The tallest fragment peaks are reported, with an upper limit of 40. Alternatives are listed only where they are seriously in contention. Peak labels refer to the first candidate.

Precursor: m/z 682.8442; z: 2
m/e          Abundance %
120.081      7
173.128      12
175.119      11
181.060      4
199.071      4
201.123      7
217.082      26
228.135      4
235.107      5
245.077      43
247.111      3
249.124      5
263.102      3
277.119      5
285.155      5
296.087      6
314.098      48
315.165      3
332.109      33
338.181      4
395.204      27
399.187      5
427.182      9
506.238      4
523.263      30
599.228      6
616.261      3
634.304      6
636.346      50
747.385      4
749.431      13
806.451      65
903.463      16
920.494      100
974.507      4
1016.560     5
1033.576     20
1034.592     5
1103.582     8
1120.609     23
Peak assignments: {"173.128": "internal SL-CO", "175.119": "y1", "201.123": "internal SL", "217.082": "a2", "228.135": "internal LN", "245.077": "b2", "285.155": "internal LNG", "314.098": "b3-H2O", "315.165": "internal SLN", "332.109": "b3", "338.181": "y2", "395.204": "y3", "427.182": "b4-H2O", "506.238": "y4-NH3", "523.263": "y4", "599.228": "b6-NH3", "616.261": "b6", "636.346": "y5", "749.431": "y6", "806.451": "y7", "903.463": "y8-NH3", "920.494": "y8", "1016.560": "y9-NH3", "1033.576": "y9", "1103.582": "y10-NH3", "1120.609": "y10"}
Shortlist:
1. DESLNGLLQGYR	secure, 99%
Formula: C58H93N17O21
Calculated monoisotopic mass: 1363.6732 Da
Mass error: +0.5 ppm
Measured neutral mass: 1363.674 Da
Residues whose order the peaks leave open: D1-E2

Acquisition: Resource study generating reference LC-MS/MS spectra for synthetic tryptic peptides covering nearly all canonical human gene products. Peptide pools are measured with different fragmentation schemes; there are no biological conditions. Recorded for this sample: run type: standard. The data were collected using HCD fragmentation. These are synthetic peptides, not a digest.